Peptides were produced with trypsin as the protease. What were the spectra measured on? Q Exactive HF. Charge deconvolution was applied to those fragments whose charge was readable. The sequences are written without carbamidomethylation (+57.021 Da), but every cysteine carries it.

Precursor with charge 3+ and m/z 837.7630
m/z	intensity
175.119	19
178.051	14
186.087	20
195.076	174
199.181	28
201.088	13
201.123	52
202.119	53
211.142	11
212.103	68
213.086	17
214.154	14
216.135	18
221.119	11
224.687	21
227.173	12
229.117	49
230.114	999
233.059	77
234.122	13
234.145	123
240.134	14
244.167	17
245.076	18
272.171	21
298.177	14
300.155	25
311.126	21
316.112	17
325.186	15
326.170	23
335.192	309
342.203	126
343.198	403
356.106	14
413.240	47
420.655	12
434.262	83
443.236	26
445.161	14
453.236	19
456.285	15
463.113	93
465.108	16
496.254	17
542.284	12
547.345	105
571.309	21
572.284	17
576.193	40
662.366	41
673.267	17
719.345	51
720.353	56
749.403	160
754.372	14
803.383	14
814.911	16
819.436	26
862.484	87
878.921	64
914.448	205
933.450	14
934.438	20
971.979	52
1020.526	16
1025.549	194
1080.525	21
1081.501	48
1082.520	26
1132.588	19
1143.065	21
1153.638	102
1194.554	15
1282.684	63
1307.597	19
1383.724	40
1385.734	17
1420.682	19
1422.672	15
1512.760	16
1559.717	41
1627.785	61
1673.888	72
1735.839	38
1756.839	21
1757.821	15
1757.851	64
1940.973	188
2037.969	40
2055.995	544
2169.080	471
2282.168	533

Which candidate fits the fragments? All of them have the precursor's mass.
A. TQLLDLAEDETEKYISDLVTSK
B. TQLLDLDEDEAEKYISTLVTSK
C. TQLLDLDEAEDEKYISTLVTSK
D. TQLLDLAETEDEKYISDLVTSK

Answer: A

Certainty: high
Labelled peaks:
* 234.145 = y2
* 335.192 = y3
* 434.262 = y4
* 547.345 = y5
* 662.366 = y6
* 749.403 = y7
* 862.484 = y8
* 1025.549 = y9
* 1153.638 = y10
* 1282.684 = y11
* 1383.724 = y12
* 1512.760 = y13
* 1627.785 = y14
* 1756.839 = y15
* 878.921 = y15(2+)
* 914.448 = y16(2+)
* 1940.973 = y17
* 2055.995 = y18
* 2169.080 = y19
* 2282.168 = y20
* 230.114 = b2
* 343.198 = b3
* 456.285 = b4
* 571.309 = b5
* 216.135 = y2-18
* 2037.969 = y18-18
* 1132.588 = y20-18(2+)
* 212.103 = b2-18
* 213.086 = b2-17
* 325.186 = b3-18
* 326.170 = b3-17
* 1080.525 = b19-17(2+)
* 202.119 = a2
* 199.181 = int(LL-28)
* 201.088 = int(AE)
* 201.123 = int(IS)
* 227.173 = int(LL)
* 229.117 = int(LD)
* 245.076 = int(ED)
* 300.155 = int(DLA)
* 316.112 = int(AED)
* 342.203 = int(LLD)
* 413.240 = int(LDLA)